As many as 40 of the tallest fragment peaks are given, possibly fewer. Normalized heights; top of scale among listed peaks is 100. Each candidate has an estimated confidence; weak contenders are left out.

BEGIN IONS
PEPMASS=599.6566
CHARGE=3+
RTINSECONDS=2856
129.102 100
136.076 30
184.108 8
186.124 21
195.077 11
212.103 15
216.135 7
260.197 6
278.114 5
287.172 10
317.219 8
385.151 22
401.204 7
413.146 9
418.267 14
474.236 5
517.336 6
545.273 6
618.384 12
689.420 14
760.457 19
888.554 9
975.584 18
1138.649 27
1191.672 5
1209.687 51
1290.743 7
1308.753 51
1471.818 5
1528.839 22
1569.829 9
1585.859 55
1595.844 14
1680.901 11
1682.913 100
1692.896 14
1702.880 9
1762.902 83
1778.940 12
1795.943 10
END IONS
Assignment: NPGGYVAYSKAATVTGKL (very strong, 99%)
Molecular formula: C81H129N21O25 | Theoretical neutral mass: 1795.9468 Da | Intensity explained: 65% | Bond coverage: 16 of 17 | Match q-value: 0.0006 | Organism: Homo sapiens | Stretches of unproven order: K17-L18
Fragment matches: imm. Y (136.076), a2+ (184.108), int. GK (186.124), b2-NH3+ (195.077), b2+ (212.103), int. SK (216.135), y2+ (260.197), int. GGY (278.114), int. SKA (287.172), y3+ (317.219), y4+ (418.267), int. PGGYV (474.236), y5+ (517.336), int. PGGYVA (545.273), y6+ (618.384), y7+ (689.420), y8+ (760.457), y9+ (888.554), y10+ (975.584), y11+ (1138.649), y12-H2O+ (1191.672), y12+ (1209.687), y13-H2O+ (1290.743), y13+ (1308.753), y14+ (1471.818), y15+ (1528.839), y16+ (1585.859), y17+ (1682.913)

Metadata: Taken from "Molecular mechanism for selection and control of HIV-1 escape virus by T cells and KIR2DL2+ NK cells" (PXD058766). Organisms in this study: Homo sapiens and Human immunodeficiency virus 1. Sample details: strain: CD4.221-C*12:02; material: B lymphoblastoid cells; treatment: HIV-1 NL4-3 PolV472A infection; genotype: virus Pol V472A mutant; time: 3 days post infection; extract: HLA class I peptides (W6/32 immunoprecipitation); fraction: even fraction pool. Sample preparation did not include digestion with a protease. Measured on Q Exactive HF.